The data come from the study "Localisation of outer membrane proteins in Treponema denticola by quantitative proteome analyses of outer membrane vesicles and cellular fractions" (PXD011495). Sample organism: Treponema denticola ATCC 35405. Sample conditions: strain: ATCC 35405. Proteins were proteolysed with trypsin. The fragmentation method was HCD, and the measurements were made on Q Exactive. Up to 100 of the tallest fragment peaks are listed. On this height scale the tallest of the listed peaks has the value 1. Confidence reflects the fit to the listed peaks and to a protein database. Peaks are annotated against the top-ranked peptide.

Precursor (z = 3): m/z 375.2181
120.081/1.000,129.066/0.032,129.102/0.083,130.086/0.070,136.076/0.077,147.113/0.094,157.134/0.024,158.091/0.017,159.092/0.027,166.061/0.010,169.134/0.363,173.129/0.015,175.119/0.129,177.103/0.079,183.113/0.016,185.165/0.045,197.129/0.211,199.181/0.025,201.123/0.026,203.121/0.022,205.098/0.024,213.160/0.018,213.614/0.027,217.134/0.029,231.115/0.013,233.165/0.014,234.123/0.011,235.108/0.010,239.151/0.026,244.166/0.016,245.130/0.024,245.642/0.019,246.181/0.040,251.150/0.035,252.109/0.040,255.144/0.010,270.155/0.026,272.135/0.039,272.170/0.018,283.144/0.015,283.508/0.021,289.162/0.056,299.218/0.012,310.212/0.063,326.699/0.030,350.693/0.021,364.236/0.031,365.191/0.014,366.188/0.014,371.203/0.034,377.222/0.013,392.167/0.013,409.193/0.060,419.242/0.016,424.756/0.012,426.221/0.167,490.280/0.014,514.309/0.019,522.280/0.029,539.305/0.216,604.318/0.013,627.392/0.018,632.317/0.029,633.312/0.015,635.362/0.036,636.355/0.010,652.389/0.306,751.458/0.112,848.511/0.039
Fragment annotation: imm(F) (120.08) | b2 (129.07) | y1-NH3 (158.09) | int(PV-CO) (169.13) | y1 (175.12) | int(GF-CO) (177.10) | int(VI-CO) (185.17) | int(PV) (197.13) | int(GF) (205.10) | int(VI) (213.16) | y3 2+ (213.61) | int(FP-CO) (217.13) | int(FP) (245.13) | int(IH) (251.15) | int(HN) (252.11) | y4 2+ (270.16) | y2-NH3 (272.14) | y7 3+ (283.51) | y2 (289.16) | int(PVI) (310.21) | y5 2+ (326.70) | int(IIH) (364.24) | int(IHN) (365.19) | y3-NH3 (409.19) | y7 2+ (424.76) | y3 (426.22) | y4-NH3 (522.28) | y4 (539.31) | y5-NH3 (635.36) | y5 (652.39) | y6 (751.46) | y7 (848.51)
Proposed peptide: AGFPVIIHNR
Confidence: high, 99%
Formula: C52H82N16O12
Calculated mass: 1122.6298 Da
Precursor error: +2.4 ppm
Matched intensity: 78%
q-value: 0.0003
Precursor neutral mass: 1122.632 Da
Residues the ladder does not order: A1-G2